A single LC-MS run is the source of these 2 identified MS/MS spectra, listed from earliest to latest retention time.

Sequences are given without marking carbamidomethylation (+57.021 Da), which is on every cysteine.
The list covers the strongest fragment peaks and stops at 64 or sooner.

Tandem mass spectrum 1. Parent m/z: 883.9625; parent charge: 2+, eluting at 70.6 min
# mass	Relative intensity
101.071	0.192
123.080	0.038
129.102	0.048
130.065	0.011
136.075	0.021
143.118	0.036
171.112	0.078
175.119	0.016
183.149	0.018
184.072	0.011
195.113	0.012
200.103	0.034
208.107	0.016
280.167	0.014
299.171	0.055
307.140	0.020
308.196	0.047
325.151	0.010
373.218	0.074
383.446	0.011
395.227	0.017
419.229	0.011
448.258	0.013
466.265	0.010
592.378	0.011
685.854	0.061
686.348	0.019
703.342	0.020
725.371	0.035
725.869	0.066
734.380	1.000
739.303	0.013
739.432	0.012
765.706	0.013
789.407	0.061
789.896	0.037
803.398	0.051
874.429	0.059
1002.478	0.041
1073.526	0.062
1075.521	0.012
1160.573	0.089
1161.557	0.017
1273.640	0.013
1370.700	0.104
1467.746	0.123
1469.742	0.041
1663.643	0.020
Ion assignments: 101.071 Imm-Q, 143.118 a2, 171.112 b2, 175.119 y1, 195.113 int PP, 200.103 int AQ, 299.171 b3, 308.196 int PPL, 373.218 y3, 395.227 int PPLS, 466.265 int PPLSA, 685.854 y14^2, 725.371 y15-18^2, 725.869 y15-17^2, 734.380 y15^2, 789.407 y16-18^2, 789.896 y16-17^2, 803.398 y8, 874.429 y9, 1073.526 y11, 1160.573 y12, 1273.640 y13, 1370.700 y14, 1467.746 y15
Proposed sequence: VAQPPLSAQATGSGQPTR via the M+1 peak
ID confidence: strong, 90%
Lower-ranked matches: nothing close
Molecular formula: C74H124N24O26; Monoisotopic mass: 1764.9119 Da; Stretches of unproven order: V1-A2, A8-Q9, T11-Q15, P16-T17

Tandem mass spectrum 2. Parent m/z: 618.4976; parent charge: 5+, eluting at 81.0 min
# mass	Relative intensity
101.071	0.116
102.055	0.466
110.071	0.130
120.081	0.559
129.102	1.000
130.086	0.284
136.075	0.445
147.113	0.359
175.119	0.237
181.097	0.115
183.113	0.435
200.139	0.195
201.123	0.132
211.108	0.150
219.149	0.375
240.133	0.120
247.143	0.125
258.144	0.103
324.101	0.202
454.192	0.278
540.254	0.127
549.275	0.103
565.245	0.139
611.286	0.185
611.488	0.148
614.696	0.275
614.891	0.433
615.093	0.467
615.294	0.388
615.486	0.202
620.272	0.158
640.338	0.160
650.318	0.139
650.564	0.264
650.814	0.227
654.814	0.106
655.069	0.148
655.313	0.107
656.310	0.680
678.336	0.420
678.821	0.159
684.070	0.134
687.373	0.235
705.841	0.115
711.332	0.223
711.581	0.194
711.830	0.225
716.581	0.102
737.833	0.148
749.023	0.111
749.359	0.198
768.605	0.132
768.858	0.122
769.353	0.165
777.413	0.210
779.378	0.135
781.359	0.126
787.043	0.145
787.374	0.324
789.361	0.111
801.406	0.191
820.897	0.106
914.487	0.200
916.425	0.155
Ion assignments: 101.071 a1, 102.055 Imm-E, 110.071 Imm-H, 120.081 Imm-F, 129.102 y1-18, 130.086 y1-17, 147.113 y1, 200.139 a2, 211.108 b2-17, 258.144 y2-18, 454.192 b4-18, 549.275 y9^2, 614.696 precursor-18^5, 614.891 precursor-17^5, 615.093 precursor-17^5 iso1, 615.294 precursor-17^5 iso2, 640.338 y5, 678.336 y11^2, 711.332 b6-18, 749.023 y18^3, 749.359 y18^3 iso1, 787.043 y19^3, 787.374 y19^3 iso1
Proposed sequence: QVEDEKNSFREQLEEEEEAKHNLEK via the M+1 peak
ID confidence: strong, 90%
Lower-ranked matches: nothing close
Molecular formula: C129H203N37O51; Monoisotopic mass: 3086.4429 Da; Stretches of unproven order: Q1-K6, S8-E14, E17-K20, H21-E24
Probably co-isolated: SQERPGNFYVSSESIR (3+, m/z 619.30): 175.119 y1, 655.313 b6, 769.353 b7, 777.413 y7, 916.425 b8

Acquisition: In terms of species, the sample is from Homo sapiens. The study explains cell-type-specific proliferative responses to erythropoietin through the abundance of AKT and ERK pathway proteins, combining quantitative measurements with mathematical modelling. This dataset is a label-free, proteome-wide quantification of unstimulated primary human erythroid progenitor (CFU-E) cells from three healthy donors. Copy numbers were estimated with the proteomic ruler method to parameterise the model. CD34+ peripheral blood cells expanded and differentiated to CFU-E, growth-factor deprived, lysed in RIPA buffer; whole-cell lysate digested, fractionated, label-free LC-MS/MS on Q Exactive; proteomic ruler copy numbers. The sample: strain: primary erythroid progenitor (CFU-E) cells; material: whole cell lysate; clinical group: healthy donor; treatment: unstimulated, growth factor deprived; method: label-free LC-MS/MS, Q Exactive. The proteins underwent trypsin digestion. Fragmentation was carried out by HCD.